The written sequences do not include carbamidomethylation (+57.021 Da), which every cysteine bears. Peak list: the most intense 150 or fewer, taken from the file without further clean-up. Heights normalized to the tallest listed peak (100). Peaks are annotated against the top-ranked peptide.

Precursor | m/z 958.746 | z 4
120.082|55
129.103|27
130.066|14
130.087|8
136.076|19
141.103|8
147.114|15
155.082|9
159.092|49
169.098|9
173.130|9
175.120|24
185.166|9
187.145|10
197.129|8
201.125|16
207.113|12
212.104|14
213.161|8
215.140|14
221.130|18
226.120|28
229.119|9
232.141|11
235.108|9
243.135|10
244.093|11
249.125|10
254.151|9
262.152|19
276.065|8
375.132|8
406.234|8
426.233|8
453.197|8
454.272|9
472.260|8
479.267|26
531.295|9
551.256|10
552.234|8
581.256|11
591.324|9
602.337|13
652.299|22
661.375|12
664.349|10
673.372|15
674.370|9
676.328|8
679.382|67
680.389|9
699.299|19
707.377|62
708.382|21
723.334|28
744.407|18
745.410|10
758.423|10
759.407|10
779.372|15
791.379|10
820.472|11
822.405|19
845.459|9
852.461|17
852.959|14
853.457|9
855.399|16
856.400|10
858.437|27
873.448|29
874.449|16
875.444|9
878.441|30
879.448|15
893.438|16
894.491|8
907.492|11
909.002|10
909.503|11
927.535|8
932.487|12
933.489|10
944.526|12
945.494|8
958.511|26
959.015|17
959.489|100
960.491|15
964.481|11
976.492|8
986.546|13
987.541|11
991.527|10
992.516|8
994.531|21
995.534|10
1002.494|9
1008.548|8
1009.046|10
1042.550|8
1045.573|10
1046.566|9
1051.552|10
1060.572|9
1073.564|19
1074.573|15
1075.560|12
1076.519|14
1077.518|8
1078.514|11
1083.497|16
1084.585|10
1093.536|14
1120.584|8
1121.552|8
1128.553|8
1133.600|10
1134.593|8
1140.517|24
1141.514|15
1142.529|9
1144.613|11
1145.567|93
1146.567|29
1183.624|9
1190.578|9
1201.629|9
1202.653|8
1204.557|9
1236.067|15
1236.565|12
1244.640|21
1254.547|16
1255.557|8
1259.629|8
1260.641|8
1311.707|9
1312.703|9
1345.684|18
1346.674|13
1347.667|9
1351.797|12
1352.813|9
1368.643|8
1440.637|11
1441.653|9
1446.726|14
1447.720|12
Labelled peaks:
y1 +K 147.114
y4 +STA 406.234
y7 +PGF 707.377
y8 +L 820.472
y9 +S 907.492
y10 +S 994.531
y13 +CDV 1368.643
y31+++ 1073.564
b15++ 852.461
b16++ +L 909.002
b17++ +A 944.526
b21++ 1133.600
b24++ +VVC 1312.703
b29+++ 1042.550
y1-H2O 129.103
y1-NH3 130.087
y2-NH3 201.125
y13-NH3++ 676.328
y19-NH3++ 964.481
b8-H2O++ 472.260
imm(F) 120.082
y7 13C 708.382
b15++ 13C 852.959
b15++ 13C2 853.457
b16++ 13C 909.503
y10 13C 995.534
Suggested sequence: KLDQELPHVLSSELNLAGSSFVVCDVSSLPGFSTAK (prob. 0.90)
Mods: only the fixed ones
Bonds covered: 13 of 35
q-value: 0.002
Precursor neutral mass: 3830.955 Da

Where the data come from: The sample material stems from Arabidopsis thaliana. Sample details: strain: Col-0; genotype: wild type; material: seedlings (cotyledons); treatment: none (no lincomycin); time: 6 days after sowing; extract: soluble protein fraction. Digestion protease: trypsin. Spectra from Q Exactive.